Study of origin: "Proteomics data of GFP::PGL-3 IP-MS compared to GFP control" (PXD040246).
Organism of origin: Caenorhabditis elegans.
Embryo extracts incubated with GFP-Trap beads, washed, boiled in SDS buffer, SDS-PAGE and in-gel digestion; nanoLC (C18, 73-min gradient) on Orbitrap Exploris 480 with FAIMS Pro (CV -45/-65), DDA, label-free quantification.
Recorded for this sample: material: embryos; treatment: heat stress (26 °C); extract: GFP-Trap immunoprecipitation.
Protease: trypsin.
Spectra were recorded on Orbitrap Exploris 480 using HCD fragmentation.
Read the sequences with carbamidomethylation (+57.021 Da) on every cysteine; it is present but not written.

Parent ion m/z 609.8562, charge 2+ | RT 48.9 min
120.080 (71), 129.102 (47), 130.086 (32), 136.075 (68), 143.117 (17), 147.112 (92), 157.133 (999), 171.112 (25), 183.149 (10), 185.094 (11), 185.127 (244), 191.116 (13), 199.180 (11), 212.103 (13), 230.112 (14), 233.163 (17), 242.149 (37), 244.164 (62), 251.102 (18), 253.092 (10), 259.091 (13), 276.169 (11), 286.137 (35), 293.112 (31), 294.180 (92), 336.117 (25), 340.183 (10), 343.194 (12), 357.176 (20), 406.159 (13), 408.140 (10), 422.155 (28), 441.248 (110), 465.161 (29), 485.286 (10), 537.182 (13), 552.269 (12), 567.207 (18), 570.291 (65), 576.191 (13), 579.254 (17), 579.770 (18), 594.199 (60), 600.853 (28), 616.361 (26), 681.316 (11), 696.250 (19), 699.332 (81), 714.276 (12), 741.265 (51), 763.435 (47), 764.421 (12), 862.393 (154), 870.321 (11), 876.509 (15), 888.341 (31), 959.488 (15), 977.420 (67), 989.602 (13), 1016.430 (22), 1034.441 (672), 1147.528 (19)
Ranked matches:
1) QTLLFSATLPK	strong
PTMs: none | Monoisotopic mass: 1217.7020 Da | Intensity explained: 13% | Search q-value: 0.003 | From protein: RNA helicase (CELE_Y94H6A.5, Q688Z3) | Neutral mass: 1217.698 Da | Residues the ladder does not order: Q1-T2, S6-L9
Annotation:
120.080 71 imm. F
129.102 47 y1-H2O
130.086 32 y1-NH3
136.075 68 ?
143.117 17 ?
147.112 92 y1
157.133 999 ?
171.112 25 ?
183.149 10 ?
185.094 11 ?
185.127 244 ?
191.116 13 ?
199.180 11 ?
212.103 13 b2-H2O
230.112 14 b2
233.163 17 ?
242.149 37 ?
244.164 62 y2
251.102 18 ?
253.092 10 ?
259.091 13 ?
276.169 11 ?
286.137 35 ?
293.112 31 ?
294.180 92 ?
336.117 25 ?
340.183 10 ?
343.194 12 b3
357.176 20 ?
406.159 13 ?
408.140 10 ?
422.155 28 ?
441.248 110 ?
465.161 29 ?
485.286 10 ?
537.182 13 ?
552.269 12 ?
567.207 18 ?
570.291 65 ?
576.191 13 ?
579.254 17 ?
579.770 18 ?
594.199 60 ?
600.853 28 parent-H2O++
616.361 26 y6
681.316 11 ?
696.250 19 ?
699.332 81 ?
714.276 12 ?
741.265 51 ?
763.435 47 y7
764.421 12 ?
862.393 154 ?
870.321 11 ?
876.509 15 y8
888.341 31 ?
959.488 15 ?
977.420 67 ?
989.602 13 y9
1016.430 22 ?
1034.441 672 ?
1147.528 19 ?